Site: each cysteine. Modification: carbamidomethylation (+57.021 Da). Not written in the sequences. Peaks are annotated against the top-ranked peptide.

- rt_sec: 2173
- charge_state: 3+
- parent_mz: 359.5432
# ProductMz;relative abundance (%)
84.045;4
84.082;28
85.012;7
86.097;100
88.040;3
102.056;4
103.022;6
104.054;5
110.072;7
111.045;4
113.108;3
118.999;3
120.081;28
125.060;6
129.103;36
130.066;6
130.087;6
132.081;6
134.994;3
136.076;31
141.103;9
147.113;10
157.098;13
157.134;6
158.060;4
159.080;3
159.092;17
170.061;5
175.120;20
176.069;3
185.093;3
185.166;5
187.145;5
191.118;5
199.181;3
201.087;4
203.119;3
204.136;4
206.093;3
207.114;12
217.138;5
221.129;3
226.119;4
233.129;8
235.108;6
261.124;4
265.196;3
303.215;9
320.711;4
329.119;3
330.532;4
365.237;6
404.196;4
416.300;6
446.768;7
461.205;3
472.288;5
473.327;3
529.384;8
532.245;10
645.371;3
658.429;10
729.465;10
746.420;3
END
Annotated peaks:
| m/z | ion |
|---|---|
| 175.120 | y1 +R |
| 303.215 | y2 +K |
| 416.300 | y3 +I |
| 529.384 | y4 +L |
| 265.196 | y4++ |
| 658.429 | y5 +E |
| 729.465 | y6 +A |
| 365.237 | y6++ |
| 446.768 | y7++ +Y |
| 330.532 | y8+++ +P |
| 185.093 | b2 +SP |
| 320.711 | y5-H2O++ |
| 157.098 | a2 |
| 201.087 | int AE |
| 207.114 | int YA-CO |
| 233.129 | int PY-CO |
| 235.108 | int YA |
| 261.124 | int PY |
| 461.205 | int PYAE |
| 84.045 | imm E-H2O |
| 84.082 | imm K-NH3 |
| 86.097 | imm L/I |
| 102.056 | imm E |
| 136.076 | imm Y |
Possible identities:
#1 SPYAELIKR (0.99)
Formula: C49H81N13O14 | Precursor mass error: +4.8 ppm | Share of listed intensity explained: 54% | Neutral mass: 1075.608 Da | Residues the ladder does not order: none

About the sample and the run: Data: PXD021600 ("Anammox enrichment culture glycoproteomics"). The study covers Candidatus Kuenenia stuttgartensis and Candidatus Brocadia sapporoensis. Sample details: material: enrichment culture biomass. Digestion of the proteins employed trypsin. Precursors were fragmented using HCD; instrument: Q Exactive.